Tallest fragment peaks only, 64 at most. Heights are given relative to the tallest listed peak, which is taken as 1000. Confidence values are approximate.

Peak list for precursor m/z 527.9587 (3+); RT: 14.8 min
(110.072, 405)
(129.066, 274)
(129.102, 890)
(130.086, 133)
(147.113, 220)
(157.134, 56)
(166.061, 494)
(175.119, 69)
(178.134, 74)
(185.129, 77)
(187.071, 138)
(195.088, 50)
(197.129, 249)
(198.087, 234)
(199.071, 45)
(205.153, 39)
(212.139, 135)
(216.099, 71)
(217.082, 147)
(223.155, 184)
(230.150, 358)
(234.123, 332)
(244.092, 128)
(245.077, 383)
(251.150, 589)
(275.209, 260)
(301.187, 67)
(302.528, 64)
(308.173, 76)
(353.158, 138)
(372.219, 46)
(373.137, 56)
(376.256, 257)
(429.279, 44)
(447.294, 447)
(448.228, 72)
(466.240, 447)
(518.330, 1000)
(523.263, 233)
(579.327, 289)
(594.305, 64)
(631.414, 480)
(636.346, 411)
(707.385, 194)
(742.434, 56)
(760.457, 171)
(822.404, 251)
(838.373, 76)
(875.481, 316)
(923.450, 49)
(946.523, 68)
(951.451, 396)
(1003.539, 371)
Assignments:
| m/z | ion |
|---|---|
| 518.330 | y5 |
| 129.102 | y1-18 |
| 251.150 | b2 |
| 631.414 | y6 |
| 447.294 | y4 |
| 466.240 | b5 |
| 636.346 | b7 |
| 110.072 | immonium H |
| 951.451 | b10 |
| 245.077 | DE internal |
| 1003.539 | y10 |
| 230.150 | TK internal |
| 875.481 | y8 |
| 579.327 | b6 |
| 129.066 | GA internal |
| 275.209 | y2 |
| 376.256 | y3 |
| 822.404 | b9 |
| 198.087 | GSA-18 internal |
| 147.113 | y1 |
| 707.385 | b8 |
| 223.155 | a2 |
| 760.457 | y7 |
| 217.082 | DE-28 internal |
| 353.158 | HGSA internal |
| 187.071 | AD internal |
| 212.139 | TK-18 internal |
| 130.086 | y1-17 |
| 244.092 | GAD internal |
| 185.129 | AL internal |
| 308.173 | b3 |
| 448.228 | b5-18 |
| 216.099 | GSA internal |
| 946.523 | y9 |
| 301.187 | ATK internal |
| 373.137 | GADE internal |
| 157.134 | AL-28 internal |
| 742.434 | y7-18 |
| 195.088 | HG internal |
| 372.219 | y7-17^2 |
| 429.279 | y4-18 |
First choice: IHGSALGADELAATKK
Conf.: 99%
Alternative assignments: none close
Modifications: none | Calculated mass: 1580.8522 Da | Precursor error: +1.3 ppm | Matched intensity: 85% | Cleavages seen: 13 of 15 | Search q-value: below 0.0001 | Residues whose order the peaks leave open: I1-H2, S4-A5

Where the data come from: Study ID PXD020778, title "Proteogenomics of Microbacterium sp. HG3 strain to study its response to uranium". Material from Microbacterium sp. was analysed. Experimental condition: strain: HG3. The proteins underwent trypsin digestion. Source instrument: Q Exactive HF.